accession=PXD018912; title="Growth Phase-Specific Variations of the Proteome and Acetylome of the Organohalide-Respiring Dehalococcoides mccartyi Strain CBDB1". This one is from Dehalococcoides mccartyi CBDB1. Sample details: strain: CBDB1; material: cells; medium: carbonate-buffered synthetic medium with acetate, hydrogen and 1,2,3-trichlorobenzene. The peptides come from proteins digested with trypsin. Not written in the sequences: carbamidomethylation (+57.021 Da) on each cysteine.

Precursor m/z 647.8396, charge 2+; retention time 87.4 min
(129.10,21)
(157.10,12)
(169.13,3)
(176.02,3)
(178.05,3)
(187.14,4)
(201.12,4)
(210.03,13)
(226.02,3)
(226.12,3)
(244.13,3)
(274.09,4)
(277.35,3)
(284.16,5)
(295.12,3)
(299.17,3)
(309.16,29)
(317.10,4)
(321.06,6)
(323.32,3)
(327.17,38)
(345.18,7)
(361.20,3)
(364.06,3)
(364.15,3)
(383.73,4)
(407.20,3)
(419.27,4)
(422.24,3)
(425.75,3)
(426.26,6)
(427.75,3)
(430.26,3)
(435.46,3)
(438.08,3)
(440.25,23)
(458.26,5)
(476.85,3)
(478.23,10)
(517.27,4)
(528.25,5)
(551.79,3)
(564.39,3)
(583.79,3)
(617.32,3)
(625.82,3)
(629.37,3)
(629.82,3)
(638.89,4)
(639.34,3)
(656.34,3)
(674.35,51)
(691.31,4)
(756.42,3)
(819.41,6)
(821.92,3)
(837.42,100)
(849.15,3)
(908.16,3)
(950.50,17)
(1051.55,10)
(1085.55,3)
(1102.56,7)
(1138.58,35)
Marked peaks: 407.20 (y3) | 478.23 (y4) | 674.35 (y6) | 837.42 (y7) | 950.50 (y8) | 1051.55 (y9) | 1138.58 (y10) | 157.10 (b1) | 244.13 (b2) | 345.18 (b3) | 458.26 (b4) | 656.34 (y6-H2O) | 819.41 (y7-H2O) | 517.27 (y9-H2O^2) | 226.12 (b2-H2O) | 327.17 (b3-H2O) | 440.25 (b4-H2O) | 129.10 (a1) | 430.26 (a4) | 528.25 (int. PVAME)
Candidates, best first:
1. (+43.01)-ISTIYPVAMEK [0.90]
Mods: carbamylation on the N-terminus; Mass error: +0.6 ppm; Share of listed intensity explained: 66%; Cleavages seen: 7 of 10; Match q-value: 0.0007; From protein: Elongation factor Tu (tuf, Q3ZXX3); Protein positions: 367-377; Precursor neutral mass: 1293.665 Da; Order taken from the database: P6-V7, M9-K11